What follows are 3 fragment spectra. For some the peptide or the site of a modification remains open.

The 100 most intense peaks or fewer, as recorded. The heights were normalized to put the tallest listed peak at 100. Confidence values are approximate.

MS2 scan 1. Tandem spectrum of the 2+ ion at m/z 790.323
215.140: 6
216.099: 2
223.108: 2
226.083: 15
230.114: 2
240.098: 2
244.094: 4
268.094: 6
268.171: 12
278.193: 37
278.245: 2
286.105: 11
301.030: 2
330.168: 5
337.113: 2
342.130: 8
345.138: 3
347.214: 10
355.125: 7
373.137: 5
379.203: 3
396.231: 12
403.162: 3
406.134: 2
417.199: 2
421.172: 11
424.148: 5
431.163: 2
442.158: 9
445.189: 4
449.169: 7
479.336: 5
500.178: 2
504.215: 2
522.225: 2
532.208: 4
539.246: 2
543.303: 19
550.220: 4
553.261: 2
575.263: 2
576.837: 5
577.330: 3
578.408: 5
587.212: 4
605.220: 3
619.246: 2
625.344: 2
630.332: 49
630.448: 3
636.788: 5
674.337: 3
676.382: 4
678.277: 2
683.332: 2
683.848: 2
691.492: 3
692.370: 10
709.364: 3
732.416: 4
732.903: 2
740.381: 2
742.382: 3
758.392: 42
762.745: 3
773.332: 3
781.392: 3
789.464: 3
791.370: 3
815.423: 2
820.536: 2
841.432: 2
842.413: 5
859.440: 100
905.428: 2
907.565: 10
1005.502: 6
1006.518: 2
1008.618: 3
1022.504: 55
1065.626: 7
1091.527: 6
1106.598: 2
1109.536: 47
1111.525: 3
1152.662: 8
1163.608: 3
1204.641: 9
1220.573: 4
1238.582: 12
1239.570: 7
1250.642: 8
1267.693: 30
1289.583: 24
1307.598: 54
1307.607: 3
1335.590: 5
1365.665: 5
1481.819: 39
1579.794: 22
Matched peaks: 216.10: internal QS | 230.11: internal TQ | 244.09: b3-98 | 268.17: y2 | 373.14: b4-98 | 379.20: y3-17 | 396.23: y3 | 543.30: y4 | 630.33: y5 | 740.38: y6-18 | 758.39: y6 | 841.43: y7-18 | 842.41: y7-17 | 859.44: y7 | 1022.50: y8 | 1091.53: y9-18 | 1109.54: y9 | 1220.57: y10-18 | 1238.58: y10 | 1307.60: y11-98
ID: SSS(ph)ESYTQSFQSR(+6) - tentative, 60%; alternatively S(ph)SSESYTQSFQSR(+6) - speculative, 20%; alternatively SS(ph)SESYTQSFQSR(+6) - speculative, 15%
The peaks do not settle the modification site.
Observed mass: 1578.631 Da

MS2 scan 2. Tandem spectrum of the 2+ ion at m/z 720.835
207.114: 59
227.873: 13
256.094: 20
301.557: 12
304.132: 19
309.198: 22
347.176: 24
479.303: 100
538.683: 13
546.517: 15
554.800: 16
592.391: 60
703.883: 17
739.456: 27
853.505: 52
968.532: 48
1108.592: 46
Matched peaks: 207.11: a2 | 304.13: b3-98 | 309.20: y2 | 479.30: y4 | 554.80: y10-98^2 | 592.39: y5 | 739.46: y6 | 853.51: y7 | 968.53: y8 | 1108.59: y10-98
ID: SFS(ph)ADNFIGIQR(+6) - firm, 99%
Theoretical neutral mass: 1439.6542 Da
Observed mass: 1439.655 Da

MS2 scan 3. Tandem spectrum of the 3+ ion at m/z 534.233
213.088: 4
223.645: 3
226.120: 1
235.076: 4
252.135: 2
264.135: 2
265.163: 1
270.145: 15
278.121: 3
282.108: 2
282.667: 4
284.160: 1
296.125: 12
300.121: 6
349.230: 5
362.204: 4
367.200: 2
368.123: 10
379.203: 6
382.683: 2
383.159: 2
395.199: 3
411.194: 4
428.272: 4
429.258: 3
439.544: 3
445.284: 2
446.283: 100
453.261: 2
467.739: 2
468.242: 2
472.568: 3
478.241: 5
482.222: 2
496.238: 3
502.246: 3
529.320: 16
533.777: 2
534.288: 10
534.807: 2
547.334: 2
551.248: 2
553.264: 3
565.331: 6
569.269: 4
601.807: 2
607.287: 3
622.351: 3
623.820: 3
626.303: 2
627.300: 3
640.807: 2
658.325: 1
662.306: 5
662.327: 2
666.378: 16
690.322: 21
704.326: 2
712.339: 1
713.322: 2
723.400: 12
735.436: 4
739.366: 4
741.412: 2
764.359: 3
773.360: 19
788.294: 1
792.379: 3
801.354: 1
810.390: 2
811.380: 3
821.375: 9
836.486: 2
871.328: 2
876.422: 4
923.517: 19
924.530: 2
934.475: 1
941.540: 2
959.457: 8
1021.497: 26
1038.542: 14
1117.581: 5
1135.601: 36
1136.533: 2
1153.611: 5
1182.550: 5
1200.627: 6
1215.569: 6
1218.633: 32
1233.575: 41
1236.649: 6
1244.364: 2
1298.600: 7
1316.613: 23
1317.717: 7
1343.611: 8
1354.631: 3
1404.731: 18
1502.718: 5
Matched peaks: 213.09: internal PD | 223.65: y4^2 | 265.16: y5-98^2 | 270.15: b3-98 | 282.11: internal PDS-18 | 300.12: internal PDS | 349.23: y3 | 362.20: y7-98^2 | 367.20: b4-98 | 368.12: b3 | 382.68: y6^2 | 411.19: y7^2 | 428.27: y4-18 | 429.26: y4-17 | 446.28: y4 | 467.74: y8^2 | 468.24: y8^2 iso1 | 482.22: b5-98 | 502.25: y9-18^2 | 529.32: y5-98 | 607.29: internal PDSLGH | 627.30: y5 | 666.38: y6-98 | 723.40: y7-98 | 739.37: b8-98 | 764.36: y6 | 821.38: y7 | 836.49: y8-98 | 876.42: b9-98 | 923.52: y9-98 | 934.48: y8 | 1021.50: y9 | 1038.54: y10-98 | 1135.60: y11-98 | 1136.53: y10 | 1215.57: y11-18 | 1233.58: y11 | 1236.65: y12-98 | 1316.61: y12-18
ID: S(ph)VTPDSLGHT(ph)PPAR(+6) - good, 85%; alternatively SVT(ph)PDSLGHT(ph)PPAR(+6) - speculative, 10%
The peaks do not settle the modification site.
Theoretical neutral mass: 1599.6791 Da
Observed mass: 1599.677 Da

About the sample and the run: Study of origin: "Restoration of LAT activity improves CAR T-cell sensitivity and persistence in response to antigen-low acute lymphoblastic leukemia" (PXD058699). The material is from Homo sapiens. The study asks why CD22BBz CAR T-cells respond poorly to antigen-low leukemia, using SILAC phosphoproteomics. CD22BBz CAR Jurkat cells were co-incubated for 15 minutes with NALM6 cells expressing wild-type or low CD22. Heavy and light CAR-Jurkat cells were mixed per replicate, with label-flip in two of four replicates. The peptides result from digestion with trypsin. Acquisition instrument: Q Exactive HF-X. The software merged each recognised isotope cluster into one peak at charge 1.